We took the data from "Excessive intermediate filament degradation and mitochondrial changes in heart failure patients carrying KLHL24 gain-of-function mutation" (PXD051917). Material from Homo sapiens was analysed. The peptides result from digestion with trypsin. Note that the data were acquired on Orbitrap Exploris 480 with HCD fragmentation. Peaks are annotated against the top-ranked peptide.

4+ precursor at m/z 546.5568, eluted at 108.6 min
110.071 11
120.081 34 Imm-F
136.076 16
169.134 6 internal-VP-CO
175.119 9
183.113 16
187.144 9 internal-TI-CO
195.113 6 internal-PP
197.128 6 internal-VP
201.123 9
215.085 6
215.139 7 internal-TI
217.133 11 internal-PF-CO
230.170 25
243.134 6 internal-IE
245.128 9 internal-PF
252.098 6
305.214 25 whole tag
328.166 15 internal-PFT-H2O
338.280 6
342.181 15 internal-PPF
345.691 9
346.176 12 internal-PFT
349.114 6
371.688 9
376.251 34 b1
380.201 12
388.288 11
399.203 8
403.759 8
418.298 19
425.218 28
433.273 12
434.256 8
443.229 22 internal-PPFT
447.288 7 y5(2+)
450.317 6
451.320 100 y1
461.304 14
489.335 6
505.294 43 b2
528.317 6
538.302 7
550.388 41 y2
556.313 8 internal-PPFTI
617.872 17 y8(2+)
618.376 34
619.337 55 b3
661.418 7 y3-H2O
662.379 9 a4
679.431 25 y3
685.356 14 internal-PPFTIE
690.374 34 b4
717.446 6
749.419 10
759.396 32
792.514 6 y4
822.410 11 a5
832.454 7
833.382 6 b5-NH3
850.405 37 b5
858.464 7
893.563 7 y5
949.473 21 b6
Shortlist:
- [+304.2071]-AENAC[+57.0215]VPPFTIEVK[+304.2071] (99%)
Mods: a TMTpro tag on the N-terminus, carbamidomethylation on C5 and a TMTpro tag on K14 | Formula: C86[13C]14H161N19[15N]4O28S | Monoisotopic mass: 2182.1953 Da | Precursor error: +1.3 ppm | Bonds covered: 11 of 13 | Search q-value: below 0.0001 | Protein match: Glycine amidinotransferase, mitochondrial (GATM, P50440) | Position in protein: 83-96 | Species: Homo sapiens | Neutral mass: 2182.198 Da | Residues whose order the peaks leave open: P7-F9